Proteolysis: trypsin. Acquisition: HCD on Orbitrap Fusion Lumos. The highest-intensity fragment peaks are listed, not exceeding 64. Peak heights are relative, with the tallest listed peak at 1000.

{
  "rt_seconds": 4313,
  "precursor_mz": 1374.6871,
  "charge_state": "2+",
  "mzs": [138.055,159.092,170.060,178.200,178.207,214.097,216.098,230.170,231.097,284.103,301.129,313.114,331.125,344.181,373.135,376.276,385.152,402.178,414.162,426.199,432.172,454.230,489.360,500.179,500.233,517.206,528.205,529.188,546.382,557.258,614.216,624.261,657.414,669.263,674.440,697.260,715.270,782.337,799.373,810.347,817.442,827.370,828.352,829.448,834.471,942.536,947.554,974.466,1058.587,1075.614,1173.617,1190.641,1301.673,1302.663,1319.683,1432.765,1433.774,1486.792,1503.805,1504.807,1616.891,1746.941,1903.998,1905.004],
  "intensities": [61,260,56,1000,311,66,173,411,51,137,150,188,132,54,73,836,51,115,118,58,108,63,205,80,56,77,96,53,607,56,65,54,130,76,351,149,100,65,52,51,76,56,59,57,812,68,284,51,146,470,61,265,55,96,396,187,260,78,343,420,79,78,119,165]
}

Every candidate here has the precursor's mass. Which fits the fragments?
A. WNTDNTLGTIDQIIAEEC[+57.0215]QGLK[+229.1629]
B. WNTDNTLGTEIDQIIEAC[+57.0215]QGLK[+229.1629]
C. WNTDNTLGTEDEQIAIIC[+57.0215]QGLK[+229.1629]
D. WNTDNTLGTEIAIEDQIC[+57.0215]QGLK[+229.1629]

D fits best. Per candidate, the matched b and y ions number 9 for A, 11 for B, 11 for C and 16 for D.

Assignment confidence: 0.99
Ion assignments: 159.09: imm(W) | 216.10: int NT | 230.17: cleaved tag | 231.10: int TE | 284.10: b2-NH3+ | 301.13: b2+ | 313.11: int NTD-H2O | 331.13: int NTD | 344.18: int TEI | 373.14: int EDQ | 376.28: y1+ | 385.15: b3-NH3+ | 402.18: b3+ | 432.17: int TDNT | 489.36: y2+ | 500.18: b4-NH3+ | 517.21: b4+ | 546.38: y3+ | 614.22: b5-NH3+ | 657.41: y4-NH3+ | 674.44: y4+ | 715.27: b6-NH3+ | 817.44: y5-NH3+ | 827.37: b7-H2O+ | 828.35: b7-NH3+ | 834.47: y5+ | 947.55: y6+ | 1058.59: y7-NH3+ | 1075.61: y7+ | 1173.62: y8-NH3+ | 1190.64: y8+ | 1301.67: y9-H2O+ | 1302.66: y9-NH3+ | 1319.68: y9+ | 1432.77: y10+ | 1433.77: y10+ isotope | 1503.81: y11+ | 1504.81: y11+ isotope | 1616.89: y12+ | 1904.00: y15+ | 1905.00: y15+ isotope